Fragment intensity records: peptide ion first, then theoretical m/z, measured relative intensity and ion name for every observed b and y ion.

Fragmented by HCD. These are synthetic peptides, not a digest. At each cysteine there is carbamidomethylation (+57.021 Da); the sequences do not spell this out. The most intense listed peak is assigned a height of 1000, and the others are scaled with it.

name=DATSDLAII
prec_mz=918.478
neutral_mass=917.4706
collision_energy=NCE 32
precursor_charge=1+
#Product m/z	norm. int.	annotation
187.071	375	b2
245.186	146	y2
288.119	792	b3
375.151	458	b4
490.178	1000	b5
603.262	781	b6
674.299	854	b7
END

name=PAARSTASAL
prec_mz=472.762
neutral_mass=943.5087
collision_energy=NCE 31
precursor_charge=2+
#Product m/z	norm. int.	annotation
132.102	950	y1
169.097	140	b2
203.139	470	y2
240.134	100	b3
292.661	70	b6(2+)
328.180	190	b7(2+)
371.696	460	b8(2+)
396.235	100	b4
407.214	200	b9(2+)
584.315	120	b6
655.352	490	b7
742.384	1000	b8
776.426	310	y8
813.421	1000	b9
847.463	470	y9
END

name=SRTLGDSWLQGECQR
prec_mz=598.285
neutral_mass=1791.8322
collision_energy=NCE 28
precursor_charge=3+
#Product m/z	norm. int.	annotation
175.119	70	y1
303.178	50	y2
325.140	20	y5(2+)
359.180	20	b7(2+)
389.169	100	y6(2+)
445.711	60	y7(2+)
452.220	120	b8(2+)
458.272	30	b4
463.208	160	y3
508.762	60	b9(2+)
515.294	10	b5
572.791	20	b10(2+)
592.251	120	y4
601.302	30	b11(2+)
630.321	180	b6
649.272	1000	y5
717.353	340	b7
777.331	790	y6
890.415	190	y7
903.432	760	b8
1016.516	220	b9
1144.575	30	b10
END

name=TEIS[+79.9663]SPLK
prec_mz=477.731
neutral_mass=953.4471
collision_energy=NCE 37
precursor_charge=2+
#Product m/z	norm. int.	annotation
147.113	1000	y1
231.098	600	b2
260.197	170	y2
357.250	770	y3
444.282	170	y4
611.280	70	y5
END

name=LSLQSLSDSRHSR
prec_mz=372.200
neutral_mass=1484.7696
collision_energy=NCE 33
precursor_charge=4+
#Product m/z	norm. int.	annotation
175.119	120	y1
200.109	20	y3(2+)
201.123	140	b2
262.151	60	y2
282.139	10	y7(3+)
321.675	1000	y5(2+)
379.189	100	y6(2+)
399.210	130	y3
422.705	570	y7(2+)
442.266	20	b4
479.247	100	y8(2+)
522.763	160	y9(2+)
529.298	20	b5
586.792	60	y10(2+)
END